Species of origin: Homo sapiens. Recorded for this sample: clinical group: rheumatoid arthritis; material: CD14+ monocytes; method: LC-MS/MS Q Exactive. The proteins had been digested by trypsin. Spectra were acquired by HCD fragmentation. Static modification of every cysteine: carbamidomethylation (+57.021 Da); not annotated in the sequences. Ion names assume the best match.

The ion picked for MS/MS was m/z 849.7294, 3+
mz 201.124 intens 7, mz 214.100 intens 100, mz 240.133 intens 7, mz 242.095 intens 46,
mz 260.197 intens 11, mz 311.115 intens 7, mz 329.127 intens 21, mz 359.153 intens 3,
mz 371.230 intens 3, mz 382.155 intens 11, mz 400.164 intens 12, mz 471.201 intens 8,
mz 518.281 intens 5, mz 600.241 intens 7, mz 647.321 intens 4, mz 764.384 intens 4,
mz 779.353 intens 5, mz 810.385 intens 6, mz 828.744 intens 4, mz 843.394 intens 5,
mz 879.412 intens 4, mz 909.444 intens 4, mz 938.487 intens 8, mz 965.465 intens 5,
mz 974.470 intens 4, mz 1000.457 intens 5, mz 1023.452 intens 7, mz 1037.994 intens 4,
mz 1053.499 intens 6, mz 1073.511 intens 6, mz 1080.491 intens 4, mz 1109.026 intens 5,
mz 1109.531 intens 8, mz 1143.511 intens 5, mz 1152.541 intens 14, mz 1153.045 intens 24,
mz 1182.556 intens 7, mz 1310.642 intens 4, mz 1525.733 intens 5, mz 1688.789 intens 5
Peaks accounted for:
  260.197 y2
  359.153 EAAS internal
  371.230 y3-H2O
  518.281 y4
  647.321 y5
  810.385 y6
  909.444 y14²⁺
  938.487 y7
  965.465 y15-NH3²⁺
  1053.499 y8
  1153.045 y19²⁺
  1182.556 y9
  1310.642 y10
Interpretation: (+42.01)-SLEAASEKYSEKEDKYEEEIK
Estimated probability: 90%
Modifications: acetylation on the N-terminus; Mass error: -9.7 ppm; Protein match: Tropomyosin alpha-4 chain (TPM4, P67936); Protein positions: 170-190